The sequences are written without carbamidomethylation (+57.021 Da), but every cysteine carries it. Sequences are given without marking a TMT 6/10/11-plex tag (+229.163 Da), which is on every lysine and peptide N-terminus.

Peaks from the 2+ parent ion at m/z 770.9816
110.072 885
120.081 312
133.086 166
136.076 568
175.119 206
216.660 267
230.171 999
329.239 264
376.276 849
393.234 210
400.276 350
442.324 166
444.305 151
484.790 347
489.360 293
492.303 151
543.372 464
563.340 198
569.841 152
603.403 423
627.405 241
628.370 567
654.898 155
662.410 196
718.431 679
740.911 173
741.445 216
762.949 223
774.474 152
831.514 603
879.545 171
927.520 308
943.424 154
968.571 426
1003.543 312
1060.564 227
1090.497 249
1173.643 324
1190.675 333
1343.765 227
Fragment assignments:
ion	m/z
Imm-Y	136.08
cleaved tag	230.17
y1	376.28
b1	393.23
y2	489.36
b2	492.30
b3	563.34
b4	662.41
y5	879.55
Peptide: YVAVYNLIK [98%]
Mods: only the fixed ones
Calculated mass: 1539.9430 Da
Error: +3.6 ppm
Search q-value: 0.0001
Source protein: Ubiquitin carboxyl-terminal hydrolase 8 (Usp8, D3ZN39)
Species: Rattus norvegicus
Measured neutral mass: 1539.949 Da
Residues whose order the peaks leave open: Y5-L7

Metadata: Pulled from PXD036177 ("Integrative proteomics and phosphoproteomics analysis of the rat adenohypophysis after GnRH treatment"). Sample origin: Rattus norvegicus. Conditions of this sample: material: adenohypophysis; multiplexed conditions: negative control and GnRH (gonadorelin) treated. Proteins were cut into peptides with trypsin. Setup: Q Exactive HF, HCD.